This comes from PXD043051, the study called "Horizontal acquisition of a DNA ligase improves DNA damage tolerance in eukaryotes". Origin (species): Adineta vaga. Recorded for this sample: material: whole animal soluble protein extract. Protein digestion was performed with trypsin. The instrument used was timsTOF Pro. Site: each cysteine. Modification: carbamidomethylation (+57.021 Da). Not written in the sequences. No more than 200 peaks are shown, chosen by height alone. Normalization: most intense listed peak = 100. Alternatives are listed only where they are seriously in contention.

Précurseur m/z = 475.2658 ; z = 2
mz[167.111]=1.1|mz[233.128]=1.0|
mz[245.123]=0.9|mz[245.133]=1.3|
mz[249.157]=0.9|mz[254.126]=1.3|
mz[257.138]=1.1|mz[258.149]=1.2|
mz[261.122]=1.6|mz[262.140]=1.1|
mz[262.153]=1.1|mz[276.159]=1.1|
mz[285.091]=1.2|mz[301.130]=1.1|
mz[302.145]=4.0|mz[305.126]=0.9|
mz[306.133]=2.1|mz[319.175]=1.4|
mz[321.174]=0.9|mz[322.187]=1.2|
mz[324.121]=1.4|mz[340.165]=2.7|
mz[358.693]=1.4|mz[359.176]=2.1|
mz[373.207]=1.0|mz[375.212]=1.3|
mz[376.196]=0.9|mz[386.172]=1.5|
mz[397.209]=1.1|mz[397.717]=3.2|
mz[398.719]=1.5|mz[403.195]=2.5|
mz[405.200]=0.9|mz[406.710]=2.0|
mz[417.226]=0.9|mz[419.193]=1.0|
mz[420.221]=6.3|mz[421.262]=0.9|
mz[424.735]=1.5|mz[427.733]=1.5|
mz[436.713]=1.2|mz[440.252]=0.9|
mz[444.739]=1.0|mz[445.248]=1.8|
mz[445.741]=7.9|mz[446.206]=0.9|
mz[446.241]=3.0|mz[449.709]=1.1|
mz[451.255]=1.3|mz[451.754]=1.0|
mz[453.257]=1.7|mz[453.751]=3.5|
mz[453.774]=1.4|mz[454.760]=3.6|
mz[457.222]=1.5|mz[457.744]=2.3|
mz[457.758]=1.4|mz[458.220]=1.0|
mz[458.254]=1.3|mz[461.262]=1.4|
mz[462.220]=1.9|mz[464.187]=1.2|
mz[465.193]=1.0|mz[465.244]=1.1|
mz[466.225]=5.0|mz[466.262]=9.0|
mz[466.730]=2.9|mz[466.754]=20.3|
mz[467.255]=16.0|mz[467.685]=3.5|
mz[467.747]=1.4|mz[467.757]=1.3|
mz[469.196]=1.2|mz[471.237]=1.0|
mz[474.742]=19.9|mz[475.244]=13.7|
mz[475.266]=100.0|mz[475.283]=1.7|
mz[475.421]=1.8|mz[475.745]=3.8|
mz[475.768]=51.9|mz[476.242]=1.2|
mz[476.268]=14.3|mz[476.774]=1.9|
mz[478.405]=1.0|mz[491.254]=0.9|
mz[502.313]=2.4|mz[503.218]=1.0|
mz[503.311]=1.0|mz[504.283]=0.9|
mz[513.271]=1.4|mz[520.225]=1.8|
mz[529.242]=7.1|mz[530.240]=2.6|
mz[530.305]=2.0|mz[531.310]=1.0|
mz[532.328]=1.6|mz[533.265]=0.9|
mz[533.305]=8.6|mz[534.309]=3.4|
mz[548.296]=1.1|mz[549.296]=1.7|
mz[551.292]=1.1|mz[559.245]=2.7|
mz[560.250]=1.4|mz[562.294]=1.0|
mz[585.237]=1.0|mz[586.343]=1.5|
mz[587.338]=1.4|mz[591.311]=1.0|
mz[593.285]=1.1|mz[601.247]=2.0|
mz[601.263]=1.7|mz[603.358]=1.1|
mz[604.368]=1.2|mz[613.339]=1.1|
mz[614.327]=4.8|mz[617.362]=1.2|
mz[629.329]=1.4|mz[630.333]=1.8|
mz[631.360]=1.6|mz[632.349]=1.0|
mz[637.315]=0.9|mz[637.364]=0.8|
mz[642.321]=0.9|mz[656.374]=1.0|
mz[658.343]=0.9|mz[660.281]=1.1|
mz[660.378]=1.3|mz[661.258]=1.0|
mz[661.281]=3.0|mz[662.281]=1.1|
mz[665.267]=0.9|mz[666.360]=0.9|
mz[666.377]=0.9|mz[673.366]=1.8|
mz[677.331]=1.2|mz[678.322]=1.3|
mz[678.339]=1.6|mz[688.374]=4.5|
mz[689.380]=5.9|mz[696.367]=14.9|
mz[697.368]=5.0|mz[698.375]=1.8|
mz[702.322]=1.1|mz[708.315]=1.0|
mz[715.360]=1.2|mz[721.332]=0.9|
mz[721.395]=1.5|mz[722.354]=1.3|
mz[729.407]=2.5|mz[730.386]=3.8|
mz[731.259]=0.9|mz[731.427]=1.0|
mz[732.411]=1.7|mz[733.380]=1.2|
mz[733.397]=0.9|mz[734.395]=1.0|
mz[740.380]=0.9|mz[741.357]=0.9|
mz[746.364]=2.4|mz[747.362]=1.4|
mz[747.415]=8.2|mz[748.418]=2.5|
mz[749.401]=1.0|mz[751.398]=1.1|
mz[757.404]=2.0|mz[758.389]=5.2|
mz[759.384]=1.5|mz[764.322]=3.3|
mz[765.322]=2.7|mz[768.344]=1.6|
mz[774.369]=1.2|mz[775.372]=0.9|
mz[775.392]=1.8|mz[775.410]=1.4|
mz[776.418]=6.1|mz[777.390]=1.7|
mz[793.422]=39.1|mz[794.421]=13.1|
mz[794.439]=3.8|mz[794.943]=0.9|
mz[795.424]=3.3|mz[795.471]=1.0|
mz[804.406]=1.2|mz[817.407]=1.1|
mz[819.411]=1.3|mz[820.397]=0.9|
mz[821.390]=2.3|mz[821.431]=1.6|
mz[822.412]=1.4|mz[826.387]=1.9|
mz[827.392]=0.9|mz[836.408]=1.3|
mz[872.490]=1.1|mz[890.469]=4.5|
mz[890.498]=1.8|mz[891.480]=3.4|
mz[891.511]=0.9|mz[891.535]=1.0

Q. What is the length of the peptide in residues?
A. Its length is 8 residues.

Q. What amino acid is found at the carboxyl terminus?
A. Arginine (R)

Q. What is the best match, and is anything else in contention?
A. RPYLTGSR
Confidence: almost certain, 99%

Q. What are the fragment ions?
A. 262.153 y2, 319.175 y3, 420.221 y4, 533.305 y5, 696.367 y6, 793.422 y7, 397.209 y7²⁺, 417.226 b3, 530.305 b4, 631.360 b5, 688.374 b6, 775.410 b7, 245.123 y2-NH3, 302.145 y3-NH3, 403.195 y4-NH3, 258.149 y5-H2O²⁺, 613.339 b5-H2O, 614.327 b5-NH3, 757.404 b7-H2O, 758.389 b7-NH3, 502.313 a4, 603.358 a5, 747.415 a7, 466.262 prec-H2O²⁺, 466.754 prec-NH3²⁺, 475.266 prec²⁺, 233.128 int. PY-CO, 261.122 int. PY, 467.255 prec-NH3²⁺ isotope, 467.757 prec-NH3²⁺ 2nd isotope, 531.310 b4 isotope, 534.309 y5 isotope, 697.368 y6 isotope, 698.375 y6 2nd isotope, 748.418 a7 isotope, 794.421 y7 isotope, 795.424 y7 2nd isotope

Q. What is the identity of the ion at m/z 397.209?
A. The m/z 397.209 peak is y7²⁺, meaning the last 7 residues (PYLTGSR), charge 2+.

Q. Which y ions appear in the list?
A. y2, y3, y4, y5, y6 and y7.

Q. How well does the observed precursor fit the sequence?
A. The m/z calculates to 475.2643, so the error is +3.1 ppm.